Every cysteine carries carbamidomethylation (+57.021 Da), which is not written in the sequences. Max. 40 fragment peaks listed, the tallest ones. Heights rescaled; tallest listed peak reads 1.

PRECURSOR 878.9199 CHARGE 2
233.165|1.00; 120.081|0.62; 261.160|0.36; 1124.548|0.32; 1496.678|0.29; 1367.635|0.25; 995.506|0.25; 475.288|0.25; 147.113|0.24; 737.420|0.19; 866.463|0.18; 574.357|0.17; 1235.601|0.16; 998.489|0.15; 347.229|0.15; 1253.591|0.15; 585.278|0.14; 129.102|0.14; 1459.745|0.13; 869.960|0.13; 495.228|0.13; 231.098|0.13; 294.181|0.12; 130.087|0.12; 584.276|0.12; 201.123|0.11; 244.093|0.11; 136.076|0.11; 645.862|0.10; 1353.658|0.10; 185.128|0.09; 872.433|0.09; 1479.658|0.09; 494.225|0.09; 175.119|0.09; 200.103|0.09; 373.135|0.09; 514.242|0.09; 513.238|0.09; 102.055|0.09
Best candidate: FIENEEQ[Deamidated]EYVQTVK [0.99]
Share of listed intensity explained: 72%; Cleavages seen: 11 of 13; Protein's organism: Homo sapiens; Residues the ladder does not order: F1-I2, T12-V13
Peak annotations:
233.165|1.00 (a2); 120.081|0.62 (imm. F); 261.160|0.36 (b2); 1124.548|0.32 (y9); 1496.678|0.29 (y12); 1367.635|0.25 (y11); 995.506|0.25 (y8); 475.288|0.25 (y4); 147.113|0.24 (y1); 737.420|0.19 (y6); 866.463|0.18 (y7); 574.357|0.17 (y5); 1235.601|0.16 (unknown); 998.489|0.15 (unknown); 347.229|0.15 (y3); 1253.591|0.15 (y10); 585.278|0.14 (unknown); 129.102|0.14 (y1-H2O); 1459.745|0.13 (unknown); 869.960|0.13 (unknown); 495.228|0.13 (unknown); 231.098|0.13 (unknown); 294.181|0.12 (unknown); 130.087|0.12 (y1-NH3); 584.276|0.12 (unknown); 201.123|0.11 (int TV); 244.093|0.11 (int EN); 136.076|0.11 (imm. Y); 645.862|0.10 (unknown); 1353.658|0.10 (unknown); 185.128|0.09 (unknown); 872.433|0.09 (unknown); 1479.658|0.09 (y12-NH3); 494.225|0.09 (unknown); 175.119|0.09 (unknown); 200.103|0.09 (unknown); 373.135|0.09 (int ENE); 514.242|0.09 (unknown); 513.238|0.09 (unknown); 102.055|0.09 (imm. E)

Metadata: The analysed material came from Homo sapiens. Experimental condition: material: saliva; clinical group: healthy; fraction: 2. Ions fragmented via HCD.